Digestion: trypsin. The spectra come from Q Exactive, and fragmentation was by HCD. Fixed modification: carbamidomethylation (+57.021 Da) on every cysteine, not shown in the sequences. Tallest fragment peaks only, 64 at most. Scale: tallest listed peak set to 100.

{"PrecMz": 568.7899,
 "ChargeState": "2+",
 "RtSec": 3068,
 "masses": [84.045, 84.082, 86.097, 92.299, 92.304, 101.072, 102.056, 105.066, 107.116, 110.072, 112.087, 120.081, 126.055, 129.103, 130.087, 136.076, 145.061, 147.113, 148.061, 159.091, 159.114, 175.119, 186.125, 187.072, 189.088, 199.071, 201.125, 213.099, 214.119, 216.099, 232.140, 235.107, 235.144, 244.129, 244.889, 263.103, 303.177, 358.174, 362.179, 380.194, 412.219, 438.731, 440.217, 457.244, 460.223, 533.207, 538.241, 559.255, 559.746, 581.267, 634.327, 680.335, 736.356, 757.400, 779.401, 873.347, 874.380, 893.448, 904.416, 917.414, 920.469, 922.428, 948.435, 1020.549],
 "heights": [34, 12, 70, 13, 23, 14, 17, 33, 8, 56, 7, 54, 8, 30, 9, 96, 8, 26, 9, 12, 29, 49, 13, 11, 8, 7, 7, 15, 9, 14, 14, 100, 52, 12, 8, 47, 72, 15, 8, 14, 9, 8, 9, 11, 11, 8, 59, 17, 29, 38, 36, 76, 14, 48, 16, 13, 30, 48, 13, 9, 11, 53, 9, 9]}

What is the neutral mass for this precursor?
Neutral mass = 2 × (m/z − 1.00728) = 1135.565 Da.

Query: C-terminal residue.
The residue is arginine (R).

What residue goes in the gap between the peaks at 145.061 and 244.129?
With a residue mass of 99.068, valine (V) matches the gap of 99.068.

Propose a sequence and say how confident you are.
SGVNVVYDQR (firm)

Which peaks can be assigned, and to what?
175.119 -> y1, 303.177 -> y2, 581.267 -> y4, 680.335 -> y5, 779.401 -> y6, 893.448 -> y7, 145.061 -> b2, 244.129 -> b3, 358.174 -> b4, 457.244 -> b5, 440.217 -> b5-NH3, 84.045 -> immonium Q-NH3, 101.072 -> immonium Q, 112.087 -> immonium R-NH3, 136.076 -> immonium Y